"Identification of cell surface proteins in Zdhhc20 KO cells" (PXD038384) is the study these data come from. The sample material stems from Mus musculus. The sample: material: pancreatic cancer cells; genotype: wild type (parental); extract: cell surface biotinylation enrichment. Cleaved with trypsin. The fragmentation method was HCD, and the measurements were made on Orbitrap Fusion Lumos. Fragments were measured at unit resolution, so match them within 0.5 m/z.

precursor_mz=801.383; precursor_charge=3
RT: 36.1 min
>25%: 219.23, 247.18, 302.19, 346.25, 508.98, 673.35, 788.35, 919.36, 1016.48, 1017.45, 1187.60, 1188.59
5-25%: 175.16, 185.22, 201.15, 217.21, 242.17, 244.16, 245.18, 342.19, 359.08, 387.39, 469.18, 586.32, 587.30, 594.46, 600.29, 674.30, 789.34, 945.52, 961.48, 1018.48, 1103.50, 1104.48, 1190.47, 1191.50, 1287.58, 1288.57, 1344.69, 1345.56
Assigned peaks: 175.16: y1 +R | 586.32: y4 +TFY | 673.35: y5 +S | 788.35: y6 +D | 919.36: y7 +M | 1016.48: y8 +P | 508.98: y8^2 | 1103.50: y9 +S | 1190.47: y10 +S | 1287.58: y11 +P | 1344.69: y12 +G | 247.18: b2 +FV | 346.25: b3 +V | 945.52: b8 | 219.23: a2 | 674.30: y5 iso1 | 789.34: y6 iso1 | 1017.45: y8 iso1 | 1104.48: y9 iso1 | 1191.50: y10 iso1 | 1288.57: y11 iso1 | 1345.56: y12 iso1
First choice: FVVIQNEDLGPSSPMDSTFYR, 99%
Matched intensity: 62%; Protein match: Receptor tyrosine-protein kinase erbB-2 (Erbb2, P70424); Position in protein: 987-1007; Organism: Mus musculus; Measured neutral mass: 2401.127 Da; Order taken from the database: F1-V2, I4-D8, T18-Y20